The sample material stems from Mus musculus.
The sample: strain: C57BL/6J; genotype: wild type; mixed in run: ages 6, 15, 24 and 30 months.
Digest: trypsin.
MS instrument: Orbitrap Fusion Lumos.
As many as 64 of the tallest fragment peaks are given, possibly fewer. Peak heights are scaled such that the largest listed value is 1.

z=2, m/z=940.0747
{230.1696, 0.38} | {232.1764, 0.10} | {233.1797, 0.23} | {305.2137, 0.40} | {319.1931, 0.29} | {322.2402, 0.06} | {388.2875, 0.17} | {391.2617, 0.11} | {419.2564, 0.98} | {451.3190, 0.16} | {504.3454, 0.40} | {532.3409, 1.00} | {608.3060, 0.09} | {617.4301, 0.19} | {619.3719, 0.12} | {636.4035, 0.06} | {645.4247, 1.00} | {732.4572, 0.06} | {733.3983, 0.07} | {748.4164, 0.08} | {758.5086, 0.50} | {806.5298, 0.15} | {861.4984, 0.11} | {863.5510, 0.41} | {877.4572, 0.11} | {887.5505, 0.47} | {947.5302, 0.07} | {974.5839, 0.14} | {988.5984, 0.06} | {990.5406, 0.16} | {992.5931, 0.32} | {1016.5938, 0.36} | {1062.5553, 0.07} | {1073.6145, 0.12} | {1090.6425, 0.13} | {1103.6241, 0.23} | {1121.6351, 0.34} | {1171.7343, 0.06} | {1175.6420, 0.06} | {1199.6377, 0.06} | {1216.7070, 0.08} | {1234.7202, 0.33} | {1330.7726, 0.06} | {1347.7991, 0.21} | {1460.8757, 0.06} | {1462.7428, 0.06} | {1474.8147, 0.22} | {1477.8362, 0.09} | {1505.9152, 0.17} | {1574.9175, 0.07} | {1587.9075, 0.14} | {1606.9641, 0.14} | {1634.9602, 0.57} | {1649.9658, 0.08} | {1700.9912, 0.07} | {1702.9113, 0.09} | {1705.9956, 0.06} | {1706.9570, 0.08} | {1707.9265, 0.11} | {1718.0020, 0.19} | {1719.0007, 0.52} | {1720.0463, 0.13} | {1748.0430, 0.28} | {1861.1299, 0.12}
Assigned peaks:
y4 806.53
y5 863.55
y6 992.59
y7 1121.64
y8 1234.72
y9 1347.80
y10 1460.88
b1 419.26
b2 532.34
b3 645.42
b4 758.51
b5 887.55
b6 1016.59
b7 1073.61
b8 1505.92
b9 1634.96
b10 1748.04
y6-18 974.58
y7-18 1103.62
y8-18 1216.71
y9-17 1330.77
a1 391.26
a2 504.35
a3 617.43
a6 988.60
a9 1606.96
a10 1720.05
internal EGK(+304.21) 619.37
internal GK(+304.21)EI 732.46
internal EEGK(+304.21) 748.42
intact tag 305.21
Potential peptides: {"(+304.21)-NIILEEGK(+304.21)EIL": 0.99}
Modified residues: a TMTpro tag on the N-terminus and a TMTpro tag on K8
Calculated monoisotopic mass: 1878.1323 Da
Precursor mass error: +1.3 ppm
Bond coverage: 10 of 10
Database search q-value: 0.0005
Protein match: Cofilin-1 (Cfl1, P18760)
Measured neutral mass: 1878.135 Da